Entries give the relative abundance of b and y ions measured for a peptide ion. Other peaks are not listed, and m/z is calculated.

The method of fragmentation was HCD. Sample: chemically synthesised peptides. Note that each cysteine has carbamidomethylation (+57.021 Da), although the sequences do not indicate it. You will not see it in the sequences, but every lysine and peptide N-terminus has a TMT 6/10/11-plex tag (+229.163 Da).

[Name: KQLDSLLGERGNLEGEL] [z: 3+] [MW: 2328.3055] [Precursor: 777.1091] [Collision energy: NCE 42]
m/e	RelativeIntensity	Ion
132.1019	16	y1
294.2177	20	b1++
358.2470	27	b2++
414.7890	9	b3++
472.3025	100	b4++
515.8185	42	b5++
572.3605	27	b6++
587.4281	12	b1
628.9026	15	b7++
657.4133	10	b8++
715.4867	5	b2
721.9346	8	b9++
885.5173	2	b12++
887.4581	4	y8
943.5977	10	b4
1030.6298	4	b5
1035.0914	1	b15++
1073.5222	8	y10
1143.7137	2	b6
1186.6062	6	y11
1299.6903	1	y12
1386.7223	7	y13
1501.7493	2	y14

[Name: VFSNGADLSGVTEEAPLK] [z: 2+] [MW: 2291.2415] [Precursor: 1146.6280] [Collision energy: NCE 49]
m/e	RelativeIntensity	Ion
329.2386	100	b1
376.2757	53	y1
476.3070	40	b2
489.3598	10	y2
563.3391	20	b3
586.4125	22	y3
657.4497	6	y4
677.3820	17	b4
734.4034	18	b5
805.4406	10	b6
920.4675	47	b7
1033.5516	4	b8
1120.5836	3	b9
1177.6051	3	b10

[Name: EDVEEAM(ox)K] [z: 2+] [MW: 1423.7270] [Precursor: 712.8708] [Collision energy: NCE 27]
m/e	RelativeIntensity	Ion
359.2128	30	b1
376.2757	26	y1
474.2397	100	b2
523.3112	11	y2
573.3082	27	b3
594.3483	35	y3
702.3508	37	b4
723.3909	22	y4
831.3934	30	b5
852.4334	21	y5
902.4305	9	b6
951.5018	44	y6
1049.4658	9	b7
1066.5288	11	y7

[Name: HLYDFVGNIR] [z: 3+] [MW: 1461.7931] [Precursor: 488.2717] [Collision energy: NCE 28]
m/e	RelativeIntensity	Ion
175.1190	4	y1
184.1182	2	b1++
240.6602	5	b2++
279.6715	4	y5++
288.2030	2	y2
322.1919	7	b3++
353.2057	2	y6++
367.2291	36	b1
379.7054	93	b4++
402.2459	4	y3
453.2396	17	b5++
459.2674	100	y4
480.3132	43	b2
502.7738	2	b6++
531.2845	1	b7++
558.3358	44	y5
643.3765	6	b3
705.4042	22	y6
758.4034	34	b4
820.4312	30	y7
905.4719	14	b5
983.4945	3	y8

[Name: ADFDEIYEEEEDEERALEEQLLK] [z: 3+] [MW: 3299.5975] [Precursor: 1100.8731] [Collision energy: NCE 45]
m/e	RelativeIntensity	Ion
301.2073	27	b1
376.2757	51	y1
416.2343	76	b2
489.3598	23	y2
563.3027	11	b3
602.4438	12	y3
664.9086	3	y9++
678.3297	100	b4
729.4299	3	y10++
730.5024	7	y4
793.9512	6	y11++
807.3722	89	b5
851.4647	1	y12++
859.5450	7	y5
920.4563	39	b6
988.5876	5	y6
1083.5197	14	b7
1101.6716	4	y7
1172.7089	4	y8
1212.5623	12	b8
1341.6047	4	b9
1470.6473	3	b10
1586.8951	2	y11
1714.7169	2	b12